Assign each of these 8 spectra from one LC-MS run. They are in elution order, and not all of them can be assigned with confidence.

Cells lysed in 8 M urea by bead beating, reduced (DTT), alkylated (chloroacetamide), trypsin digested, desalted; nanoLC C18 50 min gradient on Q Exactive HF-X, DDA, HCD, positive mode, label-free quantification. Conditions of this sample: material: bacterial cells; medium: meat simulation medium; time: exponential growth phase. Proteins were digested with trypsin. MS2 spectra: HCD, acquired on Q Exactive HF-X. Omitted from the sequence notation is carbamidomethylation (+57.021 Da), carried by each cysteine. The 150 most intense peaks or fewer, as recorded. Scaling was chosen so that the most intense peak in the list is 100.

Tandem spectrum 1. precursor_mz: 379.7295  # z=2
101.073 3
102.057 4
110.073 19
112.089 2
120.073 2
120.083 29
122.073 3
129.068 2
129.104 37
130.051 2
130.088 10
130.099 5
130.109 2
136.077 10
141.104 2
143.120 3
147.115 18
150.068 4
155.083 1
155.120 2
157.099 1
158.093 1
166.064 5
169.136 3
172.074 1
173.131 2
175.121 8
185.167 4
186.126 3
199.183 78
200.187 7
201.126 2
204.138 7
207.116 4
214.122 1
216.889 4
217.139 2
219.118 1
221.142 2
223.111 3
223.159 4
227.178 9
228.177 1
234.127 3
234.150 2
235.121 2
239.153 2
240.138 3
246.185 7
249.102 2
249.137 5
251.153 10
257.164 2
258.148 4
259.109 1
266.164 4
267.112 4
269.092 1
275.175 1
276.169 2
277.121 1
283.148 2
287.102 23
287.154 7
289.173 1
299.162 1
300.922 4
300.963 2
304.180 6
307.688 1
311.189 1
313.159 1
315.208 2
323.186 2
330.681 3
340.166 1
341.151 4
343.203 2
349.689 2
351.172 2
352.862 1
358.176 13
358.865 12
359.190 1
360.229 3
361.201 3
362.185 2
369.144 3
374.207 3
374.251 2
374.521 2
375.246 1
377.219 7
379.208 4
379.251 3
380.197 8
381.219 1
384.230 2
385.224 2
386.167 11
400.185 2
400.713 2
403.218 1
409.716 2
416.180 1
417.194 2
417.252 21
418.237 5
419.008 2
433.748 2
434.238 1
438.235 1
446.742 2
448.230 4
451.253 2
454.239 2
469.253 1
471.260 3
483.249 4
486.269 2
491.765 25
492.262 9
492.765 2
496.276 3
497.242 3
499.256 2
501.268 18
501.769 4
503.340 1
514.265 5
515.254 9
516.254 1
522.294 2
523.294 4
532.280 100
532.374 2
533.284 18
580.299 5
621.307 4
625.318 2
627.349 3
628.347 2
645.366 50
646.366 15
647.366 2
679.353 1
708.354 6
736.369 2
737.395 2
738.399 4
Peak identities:
101.07  imm(Q)
102.06  imm(E)
129.10  y1-H2O
130.09  y1-NH3
147.12  y1
186.13  y2-H2O
199.18  a2
200.19  a2+i
204.14  y2
227.18  b2
257.16  y3-H2O
258.15  y3-NH3
275.18  y3
323.19  y6(2+)
514.27  y5-H2O
515.25  y5-NH3
516.25  y5-NH3+i
532.28  y5
533.28  y5+i
627.35  y6-H2O
628.35  y6-H2O+i
645.37  y6
646.37  y6+i
647.37  y6+2i
Top hit: LIQEAGK (prob. 25%)

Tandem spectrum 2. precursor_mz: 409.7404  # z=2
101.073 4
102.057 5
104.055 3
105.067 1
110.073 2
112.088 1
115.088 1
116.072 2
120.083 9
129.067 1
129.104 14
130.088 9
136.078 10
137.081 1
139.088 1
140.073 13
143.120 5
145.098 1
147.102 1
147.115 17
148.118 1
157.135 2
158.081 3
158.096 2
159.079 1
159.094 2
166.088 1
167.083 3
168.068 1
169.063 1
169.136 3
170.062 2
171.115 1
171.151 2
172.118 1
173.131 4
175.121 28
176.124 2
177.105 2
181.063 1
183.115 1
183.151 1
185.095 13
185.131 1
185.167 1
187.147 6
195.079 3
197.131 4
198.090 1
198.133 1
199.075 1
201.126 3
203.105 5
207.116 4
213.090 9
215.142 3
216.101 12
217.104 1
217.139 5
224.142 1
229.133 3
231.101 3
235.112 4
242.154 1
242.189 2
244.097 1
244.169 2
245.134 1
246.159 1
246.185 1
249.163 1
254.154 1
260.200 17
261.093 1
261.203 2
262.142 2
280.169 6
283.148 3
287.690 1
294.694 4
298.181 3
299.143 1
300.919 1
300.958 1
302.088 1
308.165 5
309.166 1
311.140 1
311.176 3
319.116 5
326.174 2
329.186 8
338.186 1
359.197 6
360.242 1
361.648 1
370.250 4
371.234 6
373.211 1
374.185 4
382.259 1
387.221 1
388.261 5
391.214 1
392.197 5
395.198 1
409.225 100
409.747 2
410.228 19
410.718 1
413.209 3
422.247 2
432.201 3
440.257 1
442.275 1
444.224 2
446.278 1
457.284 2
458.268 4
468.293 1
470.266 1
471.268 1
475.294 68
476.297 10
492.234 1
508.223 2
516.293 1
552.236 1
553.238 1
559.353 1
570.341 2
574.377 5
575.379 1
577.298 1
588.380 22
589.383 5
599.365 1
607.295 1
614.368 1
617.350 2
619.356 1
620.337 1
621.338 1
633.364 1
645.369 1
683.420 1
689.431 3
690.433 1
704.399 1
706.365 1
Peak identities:
101.07  imm(Q)
102.06  a1
129.10  y1-H2O
130.09  y1-NH3
147.12  y1
148.12  y1+i
203.11  a2
213.09  b2-H2O
231.10  b2
242.19  y2-H2O
260.20  y2
261.20  y2+i
294.69  y5(2+)
311.18  ISQ-H2O internal
326.17  b3-H2O
329.19  ISQ internal
370.25  y3-H2O
371.23  y3-NH3
388.26  y3
413.21  b4-H2O
442.28  ISQL internal
457.28  y4-H2O
458.27  y4-NH3
475.29  y4
476.30  y4+i
588.38  y5
589.38  y5+i
689.43  y6
690.43  y6+i
Top hit: ETISQLK (prob. 98%)
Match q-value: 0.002
Source protein: Cd(2+)-exporting ATPase (cadA, A0A7Z8CZW0)
Stretches of unproven order: none

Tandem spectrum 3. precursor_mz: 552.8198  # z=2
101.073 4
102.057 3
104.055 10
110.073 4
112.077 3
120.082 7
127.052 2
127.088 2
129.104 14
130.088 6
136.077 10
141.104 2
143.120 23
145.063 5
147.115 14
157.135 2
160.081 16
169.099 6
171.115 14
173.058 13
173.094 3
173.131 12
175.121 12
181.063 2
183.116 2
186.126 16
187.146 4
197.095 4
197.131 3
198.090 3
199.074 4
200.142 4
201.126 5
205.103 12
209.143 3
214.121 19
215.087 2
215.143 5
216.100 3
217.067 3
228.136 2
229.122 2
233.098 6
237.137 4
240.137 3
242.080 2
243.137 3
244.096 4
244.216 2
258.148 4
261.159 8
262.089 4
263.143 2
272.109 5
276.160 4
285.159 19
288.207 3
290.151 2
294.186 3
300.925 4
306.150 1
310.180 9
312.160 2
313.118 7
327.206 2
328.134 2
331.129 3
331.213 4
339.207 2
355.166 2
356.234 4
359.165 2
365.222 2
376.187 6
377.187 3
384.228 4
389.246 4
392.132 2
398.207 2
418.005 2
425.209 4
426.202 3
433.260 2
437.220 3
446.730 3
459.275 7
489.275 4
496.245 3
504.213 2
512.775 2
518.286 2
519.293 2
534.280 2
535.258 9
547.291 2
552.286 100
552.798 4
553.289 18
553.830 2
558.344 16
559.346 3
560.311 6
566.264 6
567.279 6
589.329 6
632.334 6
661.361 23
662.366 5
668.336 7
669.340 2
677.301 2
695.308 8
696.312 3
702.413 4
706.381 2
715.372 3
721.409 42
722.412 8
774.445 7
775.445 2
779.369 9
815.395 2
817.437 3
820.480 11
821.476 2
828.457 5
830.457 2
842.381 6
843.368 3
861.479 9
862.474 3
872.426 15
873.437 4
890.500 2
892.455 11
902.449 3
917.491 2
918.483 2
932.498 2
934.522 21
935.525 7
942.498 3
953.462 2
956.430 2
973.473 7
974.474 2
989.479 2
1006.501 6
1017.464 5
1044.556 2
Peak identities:
136.08  imm(Y)
143.12  a2
171.12  b2
175.12  y1
285.16  b3
356.23  a4
384.23  b4
459.28  y4
721.41  y6
722.41  y6+i
820.48  y7
917.49  y8-NH3
934.52  y8
935.53  y8+i
Top hit: IGNVVYLNGR (prob. 55%)
Probable second peptide in the scan: VNLM[+15.9949]NELEK (2+, m/z 553.29): y1 147.12, b2 214.12, y2 276.16, b3 327.21, y3 389.25, y4 518.29, y5 632.33, y6 779.37, y7 892.46, y8 1006.50

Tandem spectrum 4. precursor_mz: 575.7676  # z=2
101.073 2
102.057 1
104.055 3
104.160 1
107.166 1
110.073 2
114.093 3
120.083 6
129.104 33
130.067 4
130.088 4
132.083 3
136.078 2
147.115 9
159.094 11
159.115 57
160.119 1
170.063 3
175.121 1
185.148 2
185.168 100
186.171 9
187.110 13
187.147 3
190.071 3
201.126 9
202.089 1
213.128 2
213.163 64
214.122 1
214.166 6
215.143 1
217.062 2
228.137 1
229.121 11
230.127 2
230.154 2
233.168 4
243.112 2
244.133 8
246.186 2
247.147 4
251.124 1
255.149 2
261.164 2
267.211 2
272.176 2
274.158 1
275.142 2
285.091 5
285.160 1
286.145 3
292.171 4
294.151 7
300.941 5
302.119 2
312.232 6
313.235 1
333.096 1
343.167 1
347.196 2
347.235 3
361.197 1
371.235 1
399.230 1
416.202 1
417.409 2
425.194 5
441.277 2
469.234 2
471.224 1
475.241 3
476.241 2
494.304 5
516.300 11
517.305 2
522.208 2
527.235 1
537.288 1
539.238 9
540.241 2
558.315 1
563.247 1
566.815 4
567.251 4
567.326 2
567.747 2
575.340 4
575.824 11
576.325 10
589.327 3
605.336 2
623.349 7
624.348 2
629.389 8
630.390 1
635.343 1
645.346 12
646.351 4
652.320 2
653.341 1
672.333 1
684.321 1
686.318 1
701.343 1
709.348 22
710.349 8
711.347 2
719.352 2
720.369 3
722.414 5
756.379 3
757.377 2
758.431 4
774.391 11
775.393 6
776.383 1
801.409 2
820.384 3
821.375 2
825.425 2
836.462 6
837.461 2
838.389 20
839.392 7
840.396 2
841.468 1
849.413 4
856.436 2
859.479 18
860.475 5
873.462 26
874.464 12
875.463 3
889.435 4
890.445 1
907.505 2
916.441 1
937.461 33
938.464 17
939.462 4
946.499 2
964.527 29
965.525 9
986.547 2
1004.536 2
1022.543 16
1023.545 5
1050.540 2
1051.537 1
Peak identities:
102.06  imm(E)
104.06  imm(M)
129.10  y1-H2O
130.09  y1-NH3
147.12  y1
159.09  imm(W)
302.12  b2
347.20  y3
416.20  y7-H2O(2+)
567.25  p-NH3(2+)
589.33  y5
720.37  y6
849.41  y7
Top hit: WDEMLEAEK (prob. 75%)
Probable second peptide in the scan: VIVEGINMM[+15.9949]K (2+, m/z 575.31): b2 213.16, y2 294.15, b3 312.23, y3 425.19, b4 441.28, y4 539.24, y5 652.32, y6 709.35, y7 838.39, y8 937.46, y9 1050.54

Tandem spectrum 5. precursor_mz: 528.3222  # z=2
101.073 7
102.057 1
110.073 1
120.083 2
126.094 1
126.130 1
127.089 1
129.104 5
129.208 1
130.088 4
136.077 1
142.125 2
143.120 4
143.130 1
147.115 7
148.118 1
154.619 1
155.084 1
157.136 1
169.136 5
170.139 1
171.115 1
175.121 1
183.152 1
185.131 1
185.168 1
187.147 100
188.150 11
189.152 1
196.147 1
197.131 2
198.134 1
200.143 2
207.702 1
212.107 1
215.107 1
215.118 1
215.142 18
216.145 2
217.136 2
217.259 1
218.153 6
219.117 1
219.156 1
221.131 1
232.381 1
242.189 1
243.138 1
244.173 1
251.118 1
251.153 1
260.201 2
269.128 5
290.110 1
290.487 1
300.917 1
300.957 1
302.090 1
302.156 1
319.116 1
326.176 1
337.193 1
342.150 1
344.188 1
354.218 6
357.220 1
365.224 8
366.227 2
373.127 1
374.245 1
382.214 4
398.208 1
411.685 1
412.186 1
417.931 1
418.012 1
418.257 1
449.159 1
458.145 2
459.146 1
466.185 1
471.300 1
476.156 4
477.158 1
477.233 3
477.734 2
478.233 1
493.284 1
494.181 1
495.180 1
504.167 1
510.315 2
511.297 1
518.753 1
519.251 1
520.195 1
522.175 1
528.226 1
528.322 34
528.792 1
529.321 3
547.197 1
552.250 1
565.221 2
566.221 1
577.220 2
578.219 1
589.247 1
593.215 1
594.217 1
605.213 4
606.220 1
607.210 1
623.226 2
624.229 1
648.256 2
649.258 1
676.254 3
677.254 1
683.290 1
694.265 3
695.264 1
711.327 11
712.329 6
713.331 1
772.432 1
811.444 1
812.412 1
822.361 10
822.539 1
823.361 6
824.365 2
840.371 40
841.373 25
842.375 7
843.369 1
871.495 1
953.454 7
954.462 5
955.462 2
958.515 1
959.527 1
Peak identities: -
Top hit: none found

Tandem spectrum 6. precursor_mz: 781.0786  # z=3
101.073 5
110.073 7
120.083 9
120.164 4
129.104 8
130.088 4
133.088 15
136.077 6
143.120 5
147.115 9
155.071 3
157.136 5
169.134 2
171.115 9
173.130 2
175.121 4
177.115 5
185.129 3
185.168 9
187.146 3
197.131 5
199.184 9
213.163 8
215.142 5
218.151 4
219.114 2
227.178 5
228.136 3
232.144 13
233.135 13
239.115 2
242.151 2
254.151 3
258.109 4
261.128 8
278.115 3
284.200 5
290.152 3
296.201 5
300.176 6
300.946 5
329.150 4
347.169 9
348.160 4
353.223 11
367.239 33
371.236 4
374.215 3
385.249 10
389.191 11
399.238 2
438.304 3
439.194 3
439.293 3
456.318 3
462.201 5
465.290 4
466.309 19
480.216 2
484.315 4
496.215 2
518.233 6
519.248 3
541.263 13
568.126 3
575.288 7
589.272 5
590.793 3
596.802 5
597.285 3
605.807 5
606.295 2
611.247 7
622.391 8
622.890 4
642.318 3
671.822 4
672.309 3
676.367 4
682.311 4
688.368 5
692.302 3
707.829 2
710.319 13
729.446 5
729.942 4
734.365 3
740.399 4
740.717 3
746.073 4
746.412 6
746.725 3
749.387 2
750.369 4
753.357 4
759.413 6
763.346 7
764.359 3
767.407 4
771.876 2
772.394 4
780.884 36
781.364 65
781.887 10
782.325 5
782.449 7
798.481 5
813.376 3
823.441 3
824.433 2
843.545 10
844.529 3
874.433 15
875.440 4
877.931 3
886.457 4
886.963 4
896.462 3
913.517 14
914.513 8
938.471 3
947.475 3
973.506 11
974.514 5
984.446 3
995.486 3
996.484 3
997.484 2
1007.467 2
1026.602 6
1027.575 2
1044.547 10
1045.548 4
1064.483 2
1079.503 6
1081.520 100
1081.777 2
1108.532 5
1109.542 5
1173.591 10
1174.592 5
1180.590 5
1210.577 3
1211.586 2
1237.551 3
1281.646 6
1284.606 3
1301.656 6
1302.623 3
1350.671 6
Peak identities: -
Top hit: no reliable match

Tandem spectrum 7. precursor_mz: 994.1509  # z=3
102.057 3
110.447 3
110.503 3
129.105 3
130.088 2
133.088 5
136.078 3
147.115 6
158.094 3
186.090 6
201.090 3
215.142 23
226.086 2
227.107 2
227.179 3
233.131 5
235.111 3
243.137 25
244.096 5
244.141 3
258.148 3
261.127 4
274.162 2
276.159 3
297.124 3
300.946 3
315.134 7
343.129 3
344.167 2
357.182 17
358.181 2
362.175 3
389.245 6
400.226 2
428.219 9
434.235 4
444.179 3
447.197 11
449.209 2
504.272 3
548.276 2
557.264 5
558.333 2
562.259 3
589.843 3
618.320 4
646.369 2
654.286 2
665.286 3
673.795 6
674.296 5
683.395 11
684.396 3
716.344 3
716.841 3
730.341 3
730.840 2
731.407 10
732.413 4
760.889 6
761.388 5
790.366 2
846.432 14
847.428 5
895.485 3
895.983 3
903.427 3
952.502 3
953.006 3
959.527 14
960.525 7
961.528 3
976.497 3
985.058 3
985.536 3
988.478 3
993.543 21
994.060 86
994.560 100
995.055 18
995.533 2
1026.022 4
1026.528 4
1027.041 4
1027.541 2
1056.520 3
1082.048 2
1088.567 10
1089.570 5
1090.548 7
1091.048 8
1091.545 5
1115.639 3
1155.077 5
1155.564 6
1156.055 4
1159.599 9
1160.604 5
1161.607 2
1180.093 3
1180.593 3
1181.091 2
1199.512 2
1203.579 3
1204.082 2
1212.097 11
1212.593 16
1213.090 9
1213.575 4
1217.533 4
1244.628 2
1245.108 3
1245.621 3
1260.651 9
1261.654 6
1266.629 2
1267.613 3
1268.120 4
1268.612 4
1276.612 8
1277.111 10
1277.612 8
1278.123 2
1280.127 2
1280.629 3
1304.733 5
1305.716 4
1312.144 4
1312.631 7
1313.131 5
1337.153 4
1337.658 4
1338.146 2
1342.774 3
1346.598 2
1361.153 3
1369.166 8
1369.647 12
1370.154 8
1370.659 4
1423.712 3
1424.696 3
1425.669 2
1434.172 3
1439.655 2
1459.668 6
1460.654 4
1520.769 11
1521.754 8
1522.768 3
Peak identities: -
Top hit: no reliable match

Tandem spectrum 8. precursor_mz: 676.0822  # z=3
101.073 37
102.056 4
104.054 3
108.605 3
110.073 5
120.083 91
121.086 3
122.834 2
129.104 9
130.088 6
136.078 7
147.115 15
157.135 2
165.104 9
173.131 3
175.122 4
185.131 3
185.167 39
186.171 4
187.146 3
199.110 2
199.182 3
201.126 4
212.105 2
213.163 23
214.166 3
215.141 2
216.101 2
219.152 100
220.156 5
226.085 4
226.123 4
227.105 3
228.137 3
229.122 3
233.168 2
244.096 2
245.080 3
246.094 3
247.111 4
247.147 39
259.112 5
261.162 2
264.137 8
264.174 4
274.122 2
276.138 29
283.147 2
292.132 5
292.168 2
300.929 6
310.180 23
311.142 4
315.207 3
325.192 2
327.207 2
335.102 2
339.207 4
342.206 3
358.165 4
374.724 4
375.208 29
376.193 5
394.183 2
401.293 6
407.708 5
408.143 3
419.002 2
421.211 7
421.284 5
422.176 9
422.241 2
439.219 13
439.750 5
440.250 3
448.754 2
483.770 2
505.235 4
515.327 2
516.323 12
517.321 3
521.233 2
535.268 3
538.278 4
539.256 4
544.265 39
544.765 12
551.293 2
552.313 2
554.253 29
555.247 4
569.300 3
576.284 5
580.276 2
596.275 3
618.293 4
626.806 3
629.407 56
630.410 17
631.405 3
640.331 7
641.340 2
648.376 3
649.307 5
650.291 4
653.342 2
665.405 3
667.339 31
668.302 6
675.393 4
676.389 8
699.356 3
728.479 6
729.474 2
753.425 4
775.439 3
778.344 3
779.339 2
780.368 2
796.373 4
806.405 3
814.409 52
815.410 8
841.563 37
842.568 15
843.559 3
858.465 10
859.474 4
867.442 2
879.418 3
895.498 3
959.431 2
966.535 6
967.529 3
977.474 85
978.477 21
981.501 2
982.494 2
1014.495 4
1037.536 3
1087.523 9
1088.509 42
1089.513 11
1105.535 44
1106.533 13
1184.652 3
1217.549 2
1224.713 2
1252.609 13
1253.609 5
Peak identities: -
Top hit: no reliable match